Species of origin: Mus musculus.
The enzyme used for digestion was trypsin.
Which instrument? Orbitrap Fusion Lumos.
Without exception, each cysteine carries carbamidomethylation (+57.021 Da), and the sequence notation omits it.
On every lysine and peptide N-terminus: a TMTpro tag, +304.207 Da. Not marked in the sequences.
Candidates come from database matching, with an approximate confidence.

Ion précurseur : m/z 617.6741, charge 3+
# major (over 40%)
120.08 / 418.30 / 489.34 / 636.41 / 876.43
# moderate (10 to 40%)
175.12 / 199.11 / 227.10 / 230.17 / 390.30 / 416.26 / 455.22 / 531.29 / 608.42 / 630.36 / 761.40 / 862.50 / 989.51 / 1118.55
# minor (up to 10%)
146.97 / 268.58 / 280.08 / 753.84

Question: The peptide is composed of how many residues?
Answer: It contains 13 residues.

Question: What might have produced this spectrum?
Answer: LAFPELDMVDLQR
Assignment confidence: confident, 99%
Alternatives: none close

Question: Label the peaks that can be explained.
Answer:
120.08,Imm-F
175.12,y(1)+
199.11,internal PE-CO
227.10,internal PE
390.30,a(1)+
416.26,y(3)+
418.30,b(1)+
455.22,internal PELD
489.34,b(2)+
531.29,y(4)+
608.42,a(3)+
630.36,y(5)+
636.41,b(3)+
761.40,y(6)+
862.50,b(5)+
876.43,y(7)+
989.51,y(8)+
1118.55,y(9)+

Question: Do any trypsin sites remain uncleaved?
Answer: It has none.